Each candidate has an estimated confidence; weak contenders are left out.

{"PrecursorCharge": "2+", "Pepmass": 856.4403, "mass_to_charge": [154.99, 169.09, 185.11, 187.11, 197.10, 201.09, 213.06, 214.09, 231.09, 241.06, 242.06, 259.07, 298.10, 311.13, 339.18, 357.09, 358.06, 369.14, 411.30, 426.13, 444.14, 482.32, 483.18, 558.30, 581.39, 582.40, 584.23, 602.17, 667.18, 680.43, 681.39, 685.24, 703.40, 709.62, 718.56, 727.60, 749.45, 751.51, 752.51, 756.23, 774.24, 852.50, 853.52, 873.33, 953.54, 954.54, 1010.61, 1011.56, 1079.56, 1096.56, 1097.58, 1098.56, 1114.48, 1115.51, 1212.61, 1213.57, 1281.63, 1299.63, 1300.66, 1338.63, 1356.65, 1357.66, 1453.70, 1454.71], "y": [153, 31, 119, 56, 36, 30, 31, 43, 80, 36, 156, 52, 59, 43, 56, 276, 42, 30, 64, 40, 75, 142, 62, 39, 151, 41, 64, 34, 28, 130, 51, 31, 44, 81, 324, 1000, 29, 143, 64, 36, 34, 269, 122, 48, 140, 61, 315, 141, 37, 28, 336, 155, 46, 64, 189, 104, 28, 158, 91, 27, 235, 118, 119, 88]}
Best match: EEPGSDSGTTAVVALIR[+10.0083]
Estimated probability: 99%
Formula: C65[13C]6H120N16[15N]4O28; Calculated mass: 1710.8664 Da; Explained intensity: 78%; Cleavages seen: 15 of 16; Species: Homo sapiens; Observed mass: 1710.866 Da; Stretches of unproven order: none
Assigned peaks: 185.11 [y1], 231.09 [a2], 241.06 [b2-H2O], 242.06 [b2-NH3], 259.07 [b2], 298.10 [y2], 411.30 [y3], 482.32 [y4], 483.18 [y4 M+1], 581.39 [y5], 582.40 [y5 M+1], 680.43 [y6], 681.39 [y6 M+1], 718.56 [y15-H2O^2], 727.60 [y15^2], 751.51 [y7], 752.51 [y7 M+1], 852.50 [y8], 853.52 [y8 M+1], 953.54 [y9], 954.54 [y9 M+1], 1010.61 [y10], 1011.56 [y10 M+1], 1079.56 [y11-H2O], 1097.58 [y11], 1098.56 [y11 M+1], 1212.61 [y12], 1213.57 [y12 M+1], 1281.63 [y13-H2O], 1299.63 [y13], 1300.66 [y13 M+1], 1338.63 [y14-H2O], 1356.65 [y14], 1357.66 [y14 M+1], 1453.70 [y15], 1454.71 [y15 M+1]

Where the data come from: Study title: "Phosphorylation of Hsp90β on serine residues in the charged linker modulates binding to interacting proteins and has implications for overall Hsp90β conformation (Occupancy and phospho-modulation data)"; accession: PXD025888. The material is from Homo sapiens. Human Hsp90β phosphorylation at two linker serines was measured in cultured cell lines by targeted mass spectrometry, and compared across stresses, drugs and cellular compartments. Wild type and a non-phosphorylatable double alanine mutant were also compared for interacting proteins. Instrument of acquisition: Orbitrap Fusion. MS2 resolution: low (0.5 m/z tolerance).